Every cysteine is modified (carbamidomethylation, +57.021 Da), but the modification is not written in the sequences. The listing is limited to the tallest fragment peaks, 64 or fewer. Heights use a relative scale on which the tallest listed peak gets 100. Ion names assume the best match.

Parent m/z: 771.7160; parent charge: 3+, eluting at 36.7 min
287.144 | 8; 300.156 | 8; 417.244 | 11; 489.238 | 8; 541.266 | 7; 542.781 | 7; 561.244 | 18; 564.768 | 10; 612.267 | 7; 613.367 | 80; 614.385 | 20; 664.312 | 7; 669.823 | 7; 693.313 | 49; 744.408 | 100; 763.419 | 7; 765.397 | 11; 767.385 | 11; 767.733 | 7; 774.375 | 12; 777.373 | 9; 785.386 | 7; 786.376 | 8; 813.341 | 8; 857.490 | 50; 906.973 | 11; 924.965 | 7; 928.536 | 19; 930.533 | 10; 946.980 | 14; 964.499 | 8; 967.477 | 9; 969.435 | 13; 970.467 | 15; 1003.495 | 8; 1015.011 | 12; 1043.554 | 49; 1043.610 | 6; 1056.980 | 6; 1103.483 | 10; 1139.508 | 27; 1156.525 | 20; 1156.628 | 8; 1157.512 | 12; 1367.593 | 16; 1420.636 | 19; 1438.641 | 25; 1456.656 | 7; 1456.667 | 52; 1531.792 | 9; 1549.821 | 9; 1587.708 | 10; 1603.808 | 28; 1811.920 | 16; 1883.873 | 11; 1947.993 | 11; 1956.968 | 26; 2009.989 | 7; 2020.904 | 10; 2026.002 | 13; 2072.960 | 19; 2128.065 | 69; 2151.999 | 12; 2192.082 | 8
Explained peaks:
m/z 417.244: y3 +LER
m/z 613.367: y5 +PV
m/z 744.408: y6 +M
m/z 857.490: y7 +I
m/z 928.536: y8 +A
m/z 1043.554: y9 +D
m/z 1156.628: y10 +I
m/z 1811.920: y17
m/z 2128.065: y20 +TTN
m/z 813.341: b8
m/z 969.435: b10 +GV
m/z 1157.512: b12 +TS
m/z 693.313: b14++ +ID
m/z 1456.667: b15 +A
m/z 785.386: b16++ +I
m/z 2009.989: b20
m/z 1139.508: b12-H2O
m/z 1367.593: b14-H2O
m/z 1438.641: b15-H2O
m/z 300.156: int(IDA)
Potential peptides: {"NATTNSSHGVTSIDAIMPVLER": 0.99}
PTMs: none | Molecular formula: C96H161N29O35S | Precursor error: -7.3 ppm | Protein: Dihydroorotase (pyrC, P05020) | Precursor neutral mass: 2312.126 Da | Specificity: one end was not made by the enzyme | Order taken from the database: N1-A2, T3-N5, S6-H8, G9-V10, T11-S12, P18-V19, E21-R22

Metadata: Species listed for the study: Saccharomyces cerevisiae and Escherichia coli str. K-12 substr. W3110. Protein digestion was performed with trypsin. Mass spectrometer: Bruker Daltonics timsTOF series.